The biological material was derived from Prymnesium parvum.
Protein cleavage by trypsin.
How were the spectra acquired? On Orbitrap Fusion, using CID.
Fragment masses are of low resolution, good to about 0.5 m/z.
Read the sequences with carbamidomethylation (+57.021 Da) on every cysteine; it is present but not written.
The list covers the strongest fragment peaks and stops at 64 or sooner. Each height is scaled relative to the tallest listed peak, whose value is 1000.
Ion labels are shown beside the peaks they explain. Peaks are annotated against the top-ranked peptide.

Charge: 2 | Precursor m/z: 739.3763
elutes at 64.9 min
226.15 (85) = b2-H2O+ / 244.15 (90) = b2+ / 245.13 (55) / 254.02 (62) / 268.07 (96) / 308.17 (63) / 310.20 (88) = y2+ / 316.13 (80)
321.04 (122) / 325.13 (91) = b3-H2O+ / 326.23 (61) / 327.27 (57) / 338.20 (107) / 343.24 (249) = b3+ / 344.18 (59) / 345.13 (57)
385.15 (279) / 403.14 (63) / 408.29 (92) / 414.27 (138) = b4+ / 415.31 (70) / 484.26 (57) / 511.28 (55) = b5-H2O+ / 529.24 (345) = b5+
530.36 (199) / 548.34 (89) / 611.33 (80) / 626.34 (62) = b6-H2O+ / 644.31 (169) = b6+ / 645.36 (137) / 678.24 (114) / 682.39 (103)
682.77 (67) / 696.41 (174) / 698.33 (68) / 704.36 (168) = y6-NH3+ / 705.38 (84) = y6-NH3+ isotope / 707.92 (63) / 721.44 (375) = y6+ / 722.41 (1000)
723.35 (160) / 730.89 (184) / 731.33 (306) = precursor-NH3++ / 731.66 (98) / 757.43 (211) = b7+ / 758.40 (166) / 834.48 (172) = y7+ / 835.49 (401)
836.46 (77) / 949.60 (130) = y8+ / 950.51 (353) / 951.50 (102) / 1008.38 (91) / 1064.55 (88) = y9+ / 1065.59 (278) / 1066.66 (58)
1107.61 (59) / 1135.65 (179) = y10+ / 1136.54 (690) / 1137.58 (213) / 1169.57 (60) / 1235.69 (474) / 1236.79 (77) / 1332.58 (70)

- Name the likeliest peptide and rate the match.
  {"DKVADDLPSNLYK": "very strong, 99%"}

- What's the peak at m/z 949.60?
  m/z 949.60 is labelled y8+, which refers to the last 8 residues (DLPSNLYK), charge 1+.

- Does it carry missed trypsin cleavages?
  Yes, 1; the enzyme did not cut after K2.